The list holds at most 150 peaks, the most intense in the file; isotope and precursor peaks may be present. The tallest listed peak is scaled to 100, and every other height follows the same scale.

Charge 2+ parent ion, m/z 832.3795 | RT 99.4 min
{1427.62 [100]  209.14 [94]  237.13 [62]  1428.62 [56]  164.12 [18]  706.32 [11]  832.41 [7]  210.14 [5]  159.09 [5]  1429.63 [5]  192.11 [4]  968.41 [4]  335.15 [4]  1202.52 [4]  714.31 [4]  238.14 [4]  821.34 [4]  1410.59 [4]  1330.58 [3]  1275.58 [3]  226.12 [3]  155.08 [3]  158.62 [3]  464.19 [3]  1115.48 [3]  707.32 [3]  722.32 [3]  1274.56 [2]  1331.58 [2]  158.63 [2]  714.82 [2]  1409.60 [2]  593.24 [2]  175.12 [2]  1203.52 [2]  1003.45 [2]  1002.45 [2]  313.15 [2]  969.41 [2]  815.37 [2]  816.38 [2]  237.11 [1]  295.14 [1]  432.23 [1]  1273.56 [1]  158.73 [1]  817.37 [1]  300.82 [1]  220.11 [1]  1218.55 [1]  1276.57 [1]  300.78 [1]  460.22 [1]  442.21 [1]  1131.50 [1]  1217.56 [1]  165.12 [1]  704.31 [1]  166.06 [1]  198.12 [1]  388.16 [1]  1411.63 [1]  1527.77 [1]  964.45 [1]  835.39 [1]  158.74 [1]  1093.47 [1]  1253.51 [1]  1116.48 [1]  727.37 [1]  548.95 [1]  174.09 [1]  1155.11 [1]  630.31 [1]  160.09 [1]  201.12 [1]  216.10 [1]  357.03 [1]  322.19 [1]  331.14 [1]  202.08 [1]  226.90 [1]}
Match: HVPGASFFDIEEC[Carbamidomethyl]R (0.99)
Modified residues: carbamidomethylation on C13 | Molecular formula: C73H106N20O23S | Calculated monoisotopic mass: 1662.7460 Da | Precursor error: -1.0 ppm | Matched intensity: 82% | Bonds covered: 12 of 13 | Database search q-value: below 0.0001 | Species: Rattus norvegicus
Peak labels: {"155.08": "internal-PG", "175.12": "y(1)+", "209.14": "a(2)+", "210.14": "a(2)+ 13C", "216.10": "internal-GAS", "226.12": "internal-PGA", "237.13": "b(2)+", "238.14": "b(2)+ 13C", "313.15": "internal-PGAS", "335.15": "y(2)+", "460.22": "internal-PGASF", "464.19": "y(3)+", "593.24": "y(4)+", "706.32": "y(5)+", "707.32": "y(5)+ 13C", "714.31": "y(12)++", "714.82": "y(12)++ 13C", "821.34": "y(6)+", "968.41": "y(7)+", "969.41": "y(7)+ 13C", "1115.48": "y(8)+", "1116.48": "y(8)+ 13C", "1202.52": "y(9)+", "1203.52": "y(9)+ 13C", "1273.56": "y(10)+", "1330.58": "y(11)+", "1331.58": "y(11)+ 13C", "1409.60": "y(12)-H2O+", "1410.59": "y(12)-NH3+", "1427.62": "y(12)+", "1428.62": "y(12)+ 13C", "1429.63": "y(12)+ 13C2"}

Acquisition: Material from Rattus norvegicus was analysed. Digestion: trypsin. The instrument was Q Exactive, and the fragmentation method was HCD.